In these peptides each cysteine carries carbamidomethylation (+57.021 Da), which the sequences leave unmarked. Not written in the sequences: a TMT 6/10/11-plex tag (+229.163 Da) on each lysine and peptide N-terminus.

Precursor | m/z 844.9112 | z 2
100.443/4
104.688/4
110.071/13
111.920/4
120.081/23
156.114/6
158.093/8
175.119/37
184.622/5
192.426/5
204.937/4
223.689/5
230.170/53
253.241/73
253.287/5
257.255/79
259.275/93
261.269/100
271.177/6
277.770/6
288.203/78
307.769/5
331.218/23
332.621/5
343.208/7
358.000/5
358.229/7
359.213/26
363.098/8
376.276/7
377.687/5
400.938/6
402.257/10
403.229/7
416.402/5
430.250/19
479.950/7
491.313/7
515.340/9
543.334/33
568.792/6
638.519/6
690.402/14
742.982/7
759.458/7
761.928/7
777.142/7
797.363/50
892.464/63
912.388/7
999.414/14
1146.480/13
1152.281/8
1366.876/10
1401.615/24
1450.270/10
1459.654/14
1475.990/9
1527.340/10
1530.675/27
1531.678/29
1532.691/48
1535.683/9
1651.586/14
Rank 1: EALFSDFCSDLR (0.99)
PTMs: only the fixed ones
Formula: C71[13C]4H114N17[15N]O24S
Precursor mass error: -0.0 ppm
Intensity explained: 43%
Bond coverage: 9 of 11
Protein: Transcription elongation regulator 1 (MGAL_10B061028, A0A8B6FQY8)
Protein positions: 653-664
Order not shown by the fragments: F7-S9
Peak labels:
100.443/4 <unknown>
104.688/4 <unknown>
110.071/13 <unknown>
111.920/4 <unknown>
120.081/23 <immonium F>
156.114/6 <unknown>
158.093/8 <y1-NH3>
175.119/37 <y1>
184.622/5 <unknown>
192.426/5 <unknown>
204.937/4 <unknown>
223.689/5 <unknown>
230.170/53 <tag ion>
253.241/73 <unknown>
253.287/5 <unknown>
257.255/79 <unknown>
259.275/93 <unknown>
261.269/100 <unknown>
271.177/6 <y2-NH3>
277.770/6 <unknown>
288.203/78 <y2>
307.769/5 <unknown>
331.218/23 <a1>
332.621/5 <unknown>
343.208/7 <unknown>
358.000/5 <unknown>
358.229/7 <unknown>
359.213/26 <b1>
363.098/8 <internal CSD>
376.276/7 <unknown>
377.687/5 <unknown>
400.938/6 <unknown>
402.257/10 <a2>
403.229/7 <y3>
416.402/5 <unknown>
430.250/19 <b2>
479.950/7 <unknown>
491.313/7 <unknown>
515.340/9 <a3>
543.334/33 <b3>
568.792/6 <unknown>
638.519/6 <unknown>
690.402/14 <b4>
742.982/7 <unknown>
759.458/7 <unknown>
761.928/7 <unknown>
777.142/7 <unknown>
797.363/50 <y6>
892.464/63 <b6>
912.388/7 <y7>
999.414/14 <y8>
1146.480/13 <y9>
1152.281/8 <unknown>
1366.876/10 <unknown>
1401.615/24 <b10>
1450.270/10 <unknown>
1459.654/14 <unknown>
1475.990/9 <unknown>
1527.340/10 <unknown>
1530.675/27 <unknown>
1531.678/29 <unknown>
1532.691/48 <unknown>
1535.683/9 <unknown>
1651.586/14 <unknown>

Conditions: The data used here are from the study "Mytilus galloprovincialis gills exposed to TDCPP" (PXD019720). Sample species: Mytilus galloprovincialis. Experimental condition: run type: fraction series; material: gills; mixed conditions: control, solvent control (acetone) and TDCPP 10 µg/L at 7 and 28 days; extract: high pH reversed-phase peptide fraction; fraction: fraction 4. The peptides come from proteins digested with trypsin. Which instrument? LTQ Orbitrap Elite.